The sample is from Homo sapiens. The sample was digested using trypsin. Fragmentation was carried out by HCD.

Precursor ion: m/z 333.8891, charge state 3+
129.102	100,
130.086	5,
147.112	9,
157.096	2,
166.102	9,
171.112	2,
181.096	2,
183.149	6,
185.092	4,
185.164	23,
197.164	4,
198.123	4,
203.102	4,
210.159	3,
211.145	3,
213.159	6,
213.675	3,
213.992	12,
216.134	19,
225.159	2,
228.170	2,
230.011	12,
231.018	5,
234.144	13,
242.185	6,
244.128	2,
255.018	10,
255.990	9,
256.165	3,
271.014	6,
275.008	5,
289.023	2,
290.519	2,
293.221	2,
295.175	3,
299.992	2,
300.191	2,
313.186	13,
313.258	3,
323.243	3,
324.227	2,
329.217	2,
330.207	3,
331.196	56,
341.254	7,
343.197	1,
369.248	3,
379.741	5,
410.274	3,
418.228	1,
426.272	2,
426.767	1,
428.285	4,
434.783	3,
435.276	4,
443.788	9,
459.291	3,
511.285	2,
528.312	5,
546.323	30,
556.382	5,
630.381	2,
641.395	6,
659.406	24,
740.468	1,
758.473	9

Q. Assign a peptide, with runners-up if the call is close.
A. IKVISKPSK (very strong)

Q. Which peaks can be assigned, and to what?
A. 129.102 [y_1-H2O]; 331.196 [y_3]; 546.323 [y_5]; 659.406 [y_6]; 185.164 [internal-VI-CO]; 216.134 [y_2-H2O]; 313.186 [y_3-H2O]; 234.144 [y_2]; 758.473 [y_7]; 443.788 [y_8 2+]; 147.112 [y_1]; 166.102 [y_3 2+]; 341.254 [b_3]; 213.159 [internal-VI]; 641.395 [y_6-H2O]; 242.185 [b_2]; 379.741 [y_7 2+]; 130.086 [y_1-NH3]; 528.312 [y_5-H2O]; 428.285 [internal-KVIS]; 185.092 [internal-PS]; 435.276 [y_8-NH3 2+]; 434.783 [y_8-H2O 2+]; 323.243 [b_3-H2O]; 330.207 [y_6 2+]; 459.291 [y_4]; 313.258 [a_3]; 426.272 [internal-ISKP]; 329.217 [internal-ISK]; 300.191 [internal-VIS]; 228.170 [internal-KV]; 157.096 [y_3-H2O 2+]; 324.227 [b_3-NH3]; 225.159 [b_2-NH3]; 740.468 [y_7-H2O]

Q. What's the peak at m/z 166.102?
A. Peak at m/z 166.102, assigned y_3 2+: the last 3 residues (PSK), charge 2+.